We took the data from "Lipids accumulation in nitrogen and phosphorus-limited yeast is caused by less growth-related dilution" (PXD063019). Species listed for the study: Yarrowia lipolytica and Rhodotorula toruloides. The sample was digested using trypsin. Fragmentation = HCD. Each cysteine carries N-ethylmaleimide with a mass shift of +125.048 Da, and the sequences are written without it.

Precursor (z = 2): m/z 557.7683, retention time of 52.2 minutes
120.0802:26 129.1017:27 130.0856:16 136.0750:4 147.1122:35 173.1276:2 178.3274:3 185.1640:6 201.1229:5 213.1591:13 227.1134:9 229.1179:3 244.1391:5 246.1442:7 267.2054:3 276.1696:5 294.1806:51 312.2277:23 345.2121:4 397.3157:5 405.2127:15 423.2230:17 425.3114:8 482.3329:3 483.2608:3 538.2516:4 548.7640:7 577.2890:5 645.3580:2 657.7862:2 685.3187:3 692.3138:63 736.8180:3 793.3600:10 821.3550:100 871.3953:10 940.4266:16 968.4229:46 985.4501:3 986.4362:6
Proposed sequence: SRWFDEFK (0.99)
Formula: C53H71N13O14
Calculated mass: 1113.5243 Da
Share of listed intensity explained: 81%
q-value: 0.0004
Measured neutral mass: 1113.522 Da
Order not fixed by the main ion series: S1-R2
Assigned peaks: b6 = 821.3550, b5 = 692.3138, y2 = 294.1806, b7 = 968.4229, y1 = 147.1122, y1-H2O = 129.1017, immonium F = 120.0802, y3 = 423.2230, y1-NH3 = 130.0856, a7 = 940.4266, y3-H2O = 405.2127, a6 = 793.3600, y6 = 871.3953, b2-NH3 = 227.1134, parent-H2O^2 = 548.7640, b4 = 577.2890, b2 = 244.1391, y2-H2O = 276.1696, y4 = 538.2516, y5 = 685.3187